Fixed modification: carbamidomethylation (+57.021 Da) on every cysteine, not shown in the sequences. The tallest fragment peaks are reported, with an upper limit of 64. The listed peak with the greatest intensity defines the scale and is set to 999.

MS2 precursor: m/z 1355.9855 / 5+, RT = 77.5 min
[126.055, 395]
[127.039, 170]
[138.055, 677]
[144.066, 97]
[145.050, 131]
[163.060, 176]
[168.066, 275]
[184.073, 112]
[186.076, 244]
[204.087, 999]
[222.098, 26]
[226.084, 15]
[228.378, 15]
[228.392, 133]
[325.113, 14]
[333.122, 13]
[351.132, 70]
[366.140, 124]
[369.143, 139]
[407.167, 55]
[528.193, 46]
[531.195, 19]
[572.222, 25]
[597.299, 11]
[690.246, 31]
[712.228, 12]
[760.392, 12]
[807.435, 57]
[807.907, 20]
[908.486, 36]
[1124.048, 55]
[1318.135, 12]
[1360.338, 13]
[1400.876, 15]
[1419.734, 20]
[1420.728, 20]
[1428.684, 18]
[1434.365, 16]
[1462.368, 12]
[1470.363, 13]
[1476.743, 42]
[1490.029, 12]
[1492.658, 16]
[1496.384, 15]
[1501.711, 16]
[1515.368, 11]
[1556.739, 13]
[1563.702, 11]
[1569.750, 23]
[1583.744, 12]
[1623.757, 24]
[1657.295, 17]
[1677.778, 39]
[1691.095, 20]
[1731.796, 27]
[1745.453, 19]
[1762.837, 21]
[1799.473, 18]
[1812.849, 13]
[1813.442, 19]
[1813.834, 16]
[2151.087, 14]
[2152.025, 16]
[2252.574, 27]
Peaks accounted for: no ion series assigned
Proposed sequence: no reliable match
Precursor neutral mass: 6774.891 Da

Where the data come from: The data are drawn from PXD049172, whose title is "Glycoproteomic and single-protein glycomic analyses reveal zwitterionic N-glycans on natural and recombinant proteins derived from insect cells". Species in the dataset: Spodoptera frugiperda and Trichoplusia ni. Experimental condition: strain: Sf9; material: whole cell lysate; medium: IPL-41 medium without additives; time: 4 days; extract: tryptic glycopeptides, IP-HILIC enriched; fraction: IP-HILIC fraction 35. The proteins had been digested by trypsin. What were the spectra measured on? Orbitrap Exploris 480.